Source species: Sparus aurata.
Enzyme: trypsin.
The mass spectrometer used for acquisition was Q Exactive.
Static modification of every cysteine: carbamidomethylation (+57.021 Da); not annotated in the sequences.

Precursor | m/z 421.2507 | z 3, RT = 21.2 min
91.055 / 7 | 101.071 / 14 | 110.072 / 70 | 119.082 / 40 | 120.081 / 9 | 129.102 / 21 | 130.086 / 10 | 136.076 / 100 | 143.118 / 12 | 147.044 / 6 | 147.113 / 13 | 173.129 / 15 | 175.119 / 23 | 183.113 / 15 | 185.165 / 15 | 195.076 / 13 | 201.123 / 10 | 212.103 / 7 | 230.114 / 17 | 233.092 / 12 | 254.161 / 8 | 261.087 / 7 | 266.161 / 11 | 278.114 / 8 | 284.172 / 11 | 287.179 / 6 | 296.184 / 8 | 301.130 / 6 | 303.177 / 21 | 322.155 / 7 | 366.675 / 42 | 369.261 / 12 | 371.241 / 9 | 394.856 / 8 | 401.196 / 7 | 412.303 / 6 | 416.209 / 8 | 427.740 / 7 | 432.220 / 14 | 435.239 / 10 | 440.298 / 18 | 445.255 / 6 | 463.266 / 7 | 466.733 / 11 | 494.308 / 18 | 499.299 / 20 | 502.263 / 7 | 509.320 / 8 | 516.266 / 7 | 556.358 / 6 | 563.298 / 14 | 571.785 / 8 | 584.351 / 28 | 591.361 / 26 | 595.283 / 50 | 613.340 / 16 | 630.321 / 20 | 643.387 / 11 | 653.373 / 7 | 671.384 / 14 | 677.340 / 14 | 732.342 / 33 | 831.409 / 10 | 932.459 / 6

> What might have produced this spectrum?
RLVASGSPPIHK (0.99)

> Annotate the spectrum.
110.072 H immonium, 584.351 b6, 591.361 y5, 129.102 y1-H2O, 494.308 y4, 440.298 b4, 671.384 b7, 147.113 y1, 369.261 b3, 284.172 y2, 643.387 a7, 266.161 y2-H2O, 130.086 y1-NH3, 296.184 y5 2+, 509.320 b5-H2O, 653.373 b7-H2O, 556.358 a6, 412.303 a4, 445.255 internal-PPIH

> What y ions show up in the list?
y1, y2, y4 and y5.

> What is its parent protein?
Peroxisomal bifunctional enzyme (EHHADH, A0A671Z256), residues 696 to 707.

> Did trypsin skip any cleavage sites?
The peptide has 1, after R1.

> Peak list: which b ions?
b3, b4, b6 and b7.